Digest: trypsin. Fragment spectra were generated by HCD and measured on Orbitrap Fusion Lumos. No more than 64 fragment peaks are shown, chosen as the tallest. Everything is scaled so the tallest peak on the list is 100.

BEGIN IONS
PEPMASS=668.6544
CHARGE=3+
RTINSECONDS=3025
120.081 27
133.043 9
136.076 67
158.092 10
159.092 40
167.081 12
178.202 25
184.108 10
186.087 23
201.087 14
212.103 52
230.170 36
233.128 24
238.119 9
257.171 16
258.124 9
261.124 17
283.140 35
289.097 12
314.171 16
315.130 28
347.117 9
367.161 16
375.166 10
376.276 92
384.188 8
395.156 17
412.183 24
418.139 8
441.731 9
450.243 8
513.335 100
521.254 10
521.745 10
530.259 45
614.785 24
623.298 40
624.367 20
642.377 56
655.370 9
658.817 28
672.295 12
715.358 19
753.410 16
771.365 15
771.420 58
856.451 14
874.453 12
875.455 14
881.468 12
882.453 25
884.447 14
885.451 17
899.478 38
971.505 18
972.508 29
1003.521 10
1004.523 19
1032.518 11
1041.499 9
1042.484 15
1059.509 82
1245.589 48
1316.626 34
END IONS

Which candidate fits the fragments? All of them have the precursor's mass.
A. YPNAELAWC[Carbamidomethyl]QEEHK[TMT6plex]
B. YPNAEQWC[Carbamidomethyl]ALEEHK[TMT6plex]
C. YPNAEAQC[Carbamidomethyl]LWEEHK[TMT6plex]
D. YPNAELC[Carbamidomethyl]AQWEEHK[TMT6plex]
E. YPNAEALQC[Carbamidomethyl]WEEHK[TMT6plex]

A fits best. Totals of matched b and y ions: 16 for A, 8 for B, 8 for C, 10 for D and 10 for E.

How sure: 0.99
Fragment assignments:
Imm-C(cam)	133.043
Imm-Y	136.076
internal-NA-CO	158.092
Imm-W	159.092
internal-PN-CO	184.108
internal-NA	186.087
internal-AE	201.087
internal-PN	212.103
cleaved tag	230.170
a2	233.128
y2++	257.171
internal-AW	258.124
b2	261.124
internal-PNA	283.140
internal-C[Carbamidomethyl]Q	289.097
internal-AEL	314.171
internal-NAE	315.130
internal-WC[Carbamidomethyl]	347.117
b3	375.166
y1	376.276
internal-PNAE	412.183
internal-C[Carbamidomethyl]QE	418.139
y5-NH3++	441.731
y5++	450.243
y2	513.335
y6-H2O++	521.254
y6-NH3++	521.745
y6++	530.259
y7-NH3++	614.785
y7++	623.298
y3-H2O	624.367
y3	642.377
y8++	658.817
y9++	715.358
y4-H2O	753.410
y10-NH3++	771.365
y4	771.420
y5-H2O	881.468
y5-NH3	882.453
y5	899.478
y6-H2O	1041.499
y6-NH3	1042.484
y6	1059.509
y7	1245.589
y8	1316.626